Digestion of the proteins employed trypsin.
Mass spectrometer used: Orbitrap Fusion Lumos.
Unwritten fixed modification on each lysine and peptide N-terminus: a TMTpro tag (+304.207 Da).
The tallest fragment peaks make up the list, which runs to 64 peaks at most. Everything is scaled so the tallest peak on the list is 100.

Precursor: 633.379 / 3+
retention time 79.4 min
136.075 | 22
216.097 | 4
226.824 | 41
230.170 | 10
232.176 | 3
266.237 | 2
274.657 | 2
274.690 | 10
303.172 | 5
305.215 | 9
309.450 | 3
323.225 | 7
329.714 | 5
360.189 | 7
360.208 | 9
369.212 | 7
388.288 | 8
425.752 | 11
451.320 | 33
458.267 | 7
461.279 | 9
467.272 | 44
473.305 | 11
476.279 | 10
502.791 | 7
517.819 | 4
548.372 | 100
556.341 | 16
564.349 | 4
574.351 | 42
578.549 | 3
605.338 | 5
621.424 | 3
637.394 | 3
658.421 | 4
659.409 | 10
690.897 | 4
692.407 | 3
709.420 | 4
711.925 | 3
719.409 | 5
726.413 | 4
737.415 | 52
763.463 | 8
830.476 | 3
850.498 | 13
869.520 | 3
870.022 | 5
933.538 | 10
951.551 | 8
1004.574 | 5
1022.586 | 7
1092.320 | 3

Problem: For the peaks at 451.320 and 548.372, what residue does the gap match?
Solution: gap=97.052; residue=proline (P); residue mass=97.053

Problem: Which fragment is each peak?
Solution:
136.075: immonium Y
216.097: internal-SQ
274.690: y2++
305.215: intact tag
451.320: y1
473.305: b2
548.372: y2
556.341: b3-H2O
574.351: b3
658.421: y3-H2O
659.409: y3-NH3
709.420: a4
719.409: b4-H2O
737.415: b4
763.463: y4
850.498: b5
933.538: b6-H2O
951.551: b6
1004.574: b7-H2O
1022.586: b7

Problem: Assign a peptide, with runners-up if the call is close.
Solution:
  PATYLTALSQPK (prob. 0.99)